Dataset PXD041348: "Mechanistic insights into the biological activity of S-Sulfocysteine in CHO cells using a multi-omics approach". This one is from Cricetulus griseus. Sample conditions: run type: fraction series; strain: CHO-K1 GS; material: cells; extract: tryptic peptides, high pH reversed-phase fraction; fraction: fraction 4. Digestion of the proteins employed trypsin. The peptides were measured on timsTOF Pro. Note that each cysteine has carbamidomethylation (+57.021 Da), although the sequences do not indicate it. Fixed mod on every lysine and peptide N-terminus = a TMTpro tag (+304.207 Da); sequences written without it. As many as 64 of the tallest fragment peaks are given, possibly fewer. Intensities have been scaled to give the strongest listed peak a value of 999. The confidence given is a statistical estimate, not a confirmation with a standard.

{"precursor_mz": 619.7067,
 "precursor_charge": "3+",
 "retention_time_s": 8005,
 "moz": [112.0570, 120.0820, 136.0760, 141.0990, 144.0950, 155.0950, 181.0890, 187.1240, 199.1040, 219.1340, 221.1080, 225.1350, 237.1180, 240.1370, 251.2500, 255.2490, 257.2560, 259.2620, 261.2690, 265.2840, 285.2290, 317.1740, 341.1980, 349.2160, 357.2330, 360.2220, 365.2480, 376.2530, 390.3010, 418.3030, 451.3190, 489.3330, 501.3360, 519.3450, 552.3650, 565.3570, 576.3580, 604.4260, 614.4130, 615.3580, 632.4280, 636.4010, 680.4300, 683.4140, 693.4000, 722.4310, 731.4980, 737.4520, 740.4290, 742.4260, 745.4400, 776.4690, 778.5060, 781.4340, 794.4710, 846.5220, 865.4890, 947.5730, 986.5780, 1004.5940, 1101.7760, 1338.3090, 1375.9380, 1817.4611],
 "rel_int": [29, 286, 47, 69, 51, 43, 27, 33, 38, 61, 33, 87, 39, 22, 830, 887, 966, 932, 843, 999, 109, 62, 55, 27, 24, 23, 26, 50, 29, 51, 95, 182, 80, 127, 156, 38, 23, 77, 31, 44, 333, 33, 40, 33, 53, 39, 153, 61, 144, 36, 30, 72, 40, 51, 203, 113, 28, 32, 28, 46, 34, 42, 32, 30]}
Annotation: {"y1 +K": 451.32, "y2 +T": 552.37, "y3 +M": 683.41, "y4 +G": 740.43, "b1 +L": 418.30, "b2 +T": 519.35, "b3 +I": 632.43, "b4 +V": 731.50, "b5 +D": 846.52, "b6 +T": 947.57, "b7 +G": 1004.59, "b2-H2O": 501.34, "b3-H2O": 614.41, "b7-H2O": 986.58, "a1": 390.30}
Peptide candidates:
- LTIVDTGIGMTK (low)
- LTLVDTGIGMTK (low)